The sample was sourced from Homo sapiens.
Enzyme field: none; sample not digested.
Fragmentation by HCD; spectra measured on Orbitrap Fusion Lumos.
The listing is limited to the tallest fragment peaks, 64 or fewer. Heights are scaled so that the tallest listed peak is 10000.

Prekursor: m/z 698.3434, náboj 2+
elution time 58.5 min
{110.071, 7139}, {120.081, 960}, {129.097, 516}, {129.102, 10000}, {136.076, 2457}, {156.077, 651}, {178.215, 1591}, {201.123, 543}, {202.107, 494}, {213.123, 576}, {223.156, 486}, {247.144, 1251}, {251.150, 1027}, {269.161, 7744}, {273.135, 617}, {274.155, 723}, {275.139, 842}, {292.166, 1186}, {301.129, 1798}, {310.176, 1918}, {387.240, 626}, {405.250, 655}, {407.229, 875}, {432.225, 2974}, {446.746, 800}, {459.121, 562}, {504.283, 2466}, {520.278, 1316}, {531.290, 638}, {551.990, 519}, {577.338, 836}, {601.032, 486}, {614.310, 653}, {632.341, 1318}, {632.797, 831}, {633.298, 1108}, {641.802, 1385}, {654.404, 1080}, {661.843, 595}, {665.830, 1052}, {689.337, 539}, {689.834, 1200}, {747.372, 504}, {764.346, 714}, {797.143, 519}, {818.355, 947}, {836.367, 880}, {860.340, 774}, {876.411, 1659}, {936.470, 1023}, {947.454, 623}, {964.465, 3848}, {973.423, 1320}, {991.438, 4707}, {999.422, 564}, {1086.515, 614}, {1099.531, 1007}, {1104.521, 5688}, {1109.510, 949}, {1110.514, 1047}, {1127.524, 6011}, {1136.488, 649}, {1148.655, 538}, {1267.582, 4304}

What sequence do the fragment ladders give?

The uncharged mass of the precursor at m/z 698.3434 (2+) is 1394.672 Da.

In the y series, reading runs from the C-terminus and begins at water plus a proton (19.018):
y2 269.161: +250.143 = maybe H + L/I; order not shown
y3 432.225: +163.064 = Y
y4 531.290: +99.065 = V
y5 632.341: +101.051 = T
y6 747.372: +115.031 = D
y7 876.411: +129.039 = E
y8 991.438: +115.027 = D
y9 1104.521: +113.083 = L/I
y10 1267.582: +163.061 = Y
Spacing between the final y ion and MH+: 128.10 = K

b series, N-terminal end first, starting from the mass of a proton (1.007):
b2 292.166: +291.159 = maybe K + Y; order not shown
b3 405.250: +113.084 = L/I
b4 520.278: +115.028 = D
b6 764.346: +244.068 = maybe D + E; order not shown
b8 964.465: +200.119 = maybe L/I + S, or T + V; order not shown
b9 1127.524: +163.059 = Y
From the final b ion to the full peptide (MH+, water subtracted): 250.14 = maybe H + L/I; order not shown

Partial sequence: KYLDEDTVY(250.143 Da). Mass does not tell L from I, so L stands for either.

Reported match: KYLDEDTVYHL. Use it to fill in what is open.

HL accounts for the 250.143 gap (calc. 250.143).
The peptide's calculated mass is 1394.672 Da.

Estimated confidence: 0.99
Annotated peaks:
  110.07 H immonium
  136.08 Y immonium
  201.12 int TV
  251.15 y2-H2O
  269.16 y2
  273.14 int YH-CO
  274.16 b2-H2O
  275.14 b2-NH3
  292.17 b2
  301.13 int YH
  387.24 b3-H2O
  405.25 b3
  432.23 y3
  520.28 b4
  531.29 y4
  632.34 y5
  632.80 b10++
  633.30 b10++ M+1
  689.34 p-H2O++
  689.83 p-NH3++
  747.37 y6
  764.35 b6
  876.41 y7
  936.47 a8
  964.47 b8
  973.42 y8-H2O
  991.44 y8
  1086.52 y9-H2O
  1099.53 a9
  1104.52 y9
  1109.51 b9-H2O
  1110.51 b9-H2O M+1
  1127.52 b9
  1267.58 y10